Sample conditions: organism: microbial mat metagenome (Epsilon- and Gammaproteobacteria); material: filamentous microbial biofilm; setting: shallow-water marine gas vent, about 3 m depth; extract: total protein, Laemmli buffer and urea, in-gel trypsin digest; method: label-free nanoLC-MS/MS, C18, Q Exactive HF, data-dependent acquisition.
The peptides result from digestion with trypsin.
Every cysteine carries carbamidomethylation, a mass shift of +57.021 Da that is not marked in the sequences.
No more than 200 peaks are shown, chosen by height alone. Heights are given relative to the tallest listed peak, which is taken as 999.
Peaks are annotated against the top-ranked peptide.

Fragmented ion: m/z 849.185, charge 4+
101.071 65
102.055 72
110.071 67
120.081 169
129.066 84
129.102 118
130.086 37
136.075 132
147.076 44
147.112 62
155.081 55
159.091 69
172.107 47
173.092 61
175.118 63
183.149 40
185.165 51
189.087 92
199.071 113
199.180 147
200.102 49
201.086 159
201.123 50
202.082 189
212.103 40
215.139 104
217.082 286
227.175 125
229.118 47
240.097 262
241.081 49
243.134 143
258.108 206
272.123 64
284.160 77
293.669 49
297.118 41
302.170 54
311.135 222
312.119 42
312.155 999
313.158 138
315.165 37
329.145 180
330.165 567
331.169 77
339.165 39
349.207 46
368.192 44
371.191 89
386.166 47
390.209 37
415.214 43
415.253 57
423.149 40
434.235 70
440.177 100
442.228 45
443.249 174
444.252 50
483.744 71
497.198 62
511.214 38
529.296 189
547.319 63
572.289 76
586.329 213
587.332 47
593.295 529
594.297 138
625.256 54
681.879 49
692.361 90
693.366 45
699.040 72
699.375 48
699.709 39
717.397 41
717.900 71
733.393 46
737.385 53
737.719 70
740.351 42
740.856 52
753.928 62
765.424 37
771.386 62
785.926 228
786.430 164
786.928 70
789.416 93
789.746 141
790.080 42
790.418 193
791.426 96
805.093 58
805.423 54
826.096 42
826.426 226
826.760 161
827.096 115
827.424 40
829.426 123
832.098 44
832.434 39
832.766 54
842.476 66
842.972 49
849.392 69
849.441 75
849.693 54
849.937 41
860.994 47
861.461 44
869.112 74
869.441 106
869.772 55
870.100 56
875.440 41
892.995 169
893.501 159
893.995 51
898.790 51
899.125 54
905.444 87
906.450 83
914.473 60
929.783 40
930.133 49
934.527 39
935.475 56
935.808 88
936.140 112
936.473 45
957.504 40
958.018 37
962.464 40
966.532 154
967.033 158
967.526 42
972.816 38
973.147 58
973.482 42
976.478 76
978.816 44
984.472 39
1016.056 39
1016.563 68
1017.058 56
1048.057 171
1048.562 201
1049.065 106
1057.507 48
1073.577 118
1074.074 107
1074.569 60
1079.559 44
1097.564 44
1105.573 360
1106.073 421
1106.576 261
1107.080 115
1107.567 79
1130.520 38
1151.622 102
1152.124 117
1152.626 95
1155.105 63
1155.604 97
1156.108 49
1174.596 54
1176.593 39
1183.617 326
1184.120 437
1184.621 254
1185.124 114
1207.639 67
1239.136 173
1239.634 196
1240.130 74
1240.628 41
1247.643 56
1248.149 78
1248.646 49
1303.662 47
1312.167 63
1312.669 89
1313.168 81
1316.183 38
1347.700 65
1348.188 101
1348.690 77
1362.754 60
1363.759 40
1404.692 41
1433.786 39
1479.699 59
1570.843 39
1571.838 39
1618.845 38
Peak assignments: 147.112 y(1) | 349.207 y(3) | 593.295 y(5) | 692.361 y(6) | 829.426 y(7) | 415.214 y(7)^2 | 483.744 y(8)^2 | 1079.559 y(9) | 1362.754 y(12) | 681.879 y(12)^2 | 1433.786 y(13) | 717.397 y(13)^2 | 1570.843 y(14) | 785.926 y(14)^2 | 842.476 y(15)^2 | 892.995 y(16)^2 | 966.532 y(17)^2 | 1048.057 y(18)^2 | 699.040 y(18)^3 | 1105.573 y(19)^2 | 737.385 y(19)^3 | 1155.105 y(20)^2 | 1183.617 y(21)^2 | 789.416 y(21)^3 | 1247.643 y(22)^2 | 832.098 y(22)^3 | 1312.167 y(23)^2 | 898.790 y(24)^3 | 217.082 b(2) | 330.165 b(3) | 443.249 b(4) | 572.289 b(5) | 771.386 b(7) | 129.102 y(1)-H2O | 130.086 y(1)-NH3 | 529.296 y(5)-CH4SO | 765.424 y(7)-CH4SO | 753.928 y(14)-CH4SO^2 | 860.994 y(16)-CH4SO^2 | 934.527 y(17)-CH4SO^2 | 958.018 y(17)-NH3^2 | 1016.056 y(18)-CH4SO^2 | 1073.577 y(19)-CH4SO^2 | 1151.622 y(21)-CH4SO^2 | 1239.136 y(22)-NH3^2 | 1303.662 y(23)-NH3^2 | 199.071 b(2)-H2O | 312.155 b(3)-H2O | 189.087 a(2) | 302.170 a(3) | 415.253 a(4) | 129.066 internal AG | 172.107 internal QA-CO | 173.092 internal AE-CO | 199.180 internal LI-CO | 200.102 internal QA | 201.086 internal AE | 215.139 internal TL | 227.175 internal LI | 240.097 internal EQ-H2O | 243.134 internal IE | 258.108 internal EQ | 272.123 internal GVD | 311.135 internal EQA-H2O | 329.145 internal EQA | 371.191 internal IEQ | 386.166 internal AEQG | 442.228 internal IEQA | 101.071 immonium Q | 102.055 immonium E | 110.071 immonium H | 120.081 immonium F | 136.075 immonium Y | 313.158 b(3)-H2O+i | 331.169 b(3)+i | 444.252 b(4)+i | 594.297 y(5)+i | 693.366 y(6)+i | 699.375 y(18)^3+i | 699.709 y(18)^3+2i | 717.900 y(13)^2+i | 737.719 y(19)^3+i | 786.430 y(14)^2+i | 786.928 y(14)^2+2i | 789.746 y(21)^3+i | 790.080 y(21)^3+2i | 832.434 y(22)^3+i | 832.766 y(22)^3+2i | 842.972 y(15)^2+i | 893.501 y(16)^2+i | 893.995 y(16)^2+2i | 899.125 y(24)^3+i | 967.033 y(17)^2+i | 1016.563 y(18)-CH4SO^2+i | 1017.058 y(18)-CH4SO^2+2i | 1048.562 y(18)^2+i | 1049.065 y(18)^2+2i | 1074.074 y(19)-CH4SO^2+i | 1074.569 y(19)-CH4SO^2+2i | 1106.073 y(19)^2+i | 1106.576 y(19)^2+2i | 1107.080 y(19)^2+3i | 1152.124 y(21)-CH4SO^2+i | 1152.626 y(21)-CH4SO^2+2i | 1155.604 y(20)^2+i | 1156.108 y(20)^2+2i | 1184.120 y(21)^2+i | 1184.621 y(21)^2+2i | 1185.124 y(21)^2+3i | 1239.634 y(22)-NH3^2+i | 1240.130 y(22)-NH3^2+2i | 1240.628 y(22)-NH3^2+3i | 1248.149 y(22)^2+i | 1248.646 y(22)^2+2i | 1312.669 y(23)^2+i | 1313.168 y(23)^2+2i | 1363.759 y(12)+i | 1571.838 y(14)+i
Suggested sequence: DTLIEQAEQGVDYFTIHAGLLLHHVPM(ox)TTK
Probability correct: 0.99
PTMs: oxidation on M27
Calculated monoisotopic mass: 3392.7075 Da
Share of listed intensity explained: 73%
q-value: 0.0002
Residues the ladder does not order: D1-T2, G19-L21, P26-M27